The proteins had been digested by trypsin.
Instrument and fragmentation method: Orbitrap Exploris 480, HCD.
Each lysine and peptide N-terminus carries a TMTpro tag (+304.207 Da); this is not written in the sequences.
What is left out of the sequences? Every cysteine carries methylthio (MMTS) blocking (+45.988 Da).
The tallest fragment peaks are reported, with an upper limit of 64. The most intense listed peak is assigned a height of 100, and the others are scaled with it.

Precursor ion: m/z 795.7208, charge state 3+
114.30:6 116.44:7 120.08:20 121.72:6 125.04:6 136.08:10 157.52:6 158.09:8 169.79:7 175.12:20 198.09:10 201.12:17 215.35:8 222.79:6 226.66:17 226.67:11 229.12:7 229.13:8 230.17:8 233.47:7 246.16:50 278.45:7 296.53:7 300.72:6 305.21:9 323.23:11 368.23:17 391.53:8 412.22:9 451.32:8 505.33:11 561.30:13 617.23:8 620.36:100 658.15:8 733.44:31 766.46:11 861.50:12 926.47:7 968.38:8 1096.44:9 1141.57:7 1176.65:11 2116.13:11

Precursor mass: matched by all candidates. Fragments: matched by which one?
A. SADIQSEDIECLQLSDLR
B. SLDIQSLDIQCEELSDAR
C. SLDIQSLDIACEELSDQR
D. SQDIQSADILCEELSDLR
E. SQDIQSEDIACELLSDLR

Selected: B, SLDIQSLDIQCEELSDAR.

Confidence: very high
Explained peaks:
* 175.12 = y1
* 246.16 = y2
* 561.30 = y5
* 968.38 = y8
* 1096.44 = y9
* 505.33 = b2
* 620.36 = b3
* 733.44 = b4
* 861.50 = b5
* 1176.65 = b8
* 158.09 = y1-NH3
* 229.13 = y2-NH3
* 201.12 = internal SL
* 229.12 = internal LD
* 305.21 = intact tag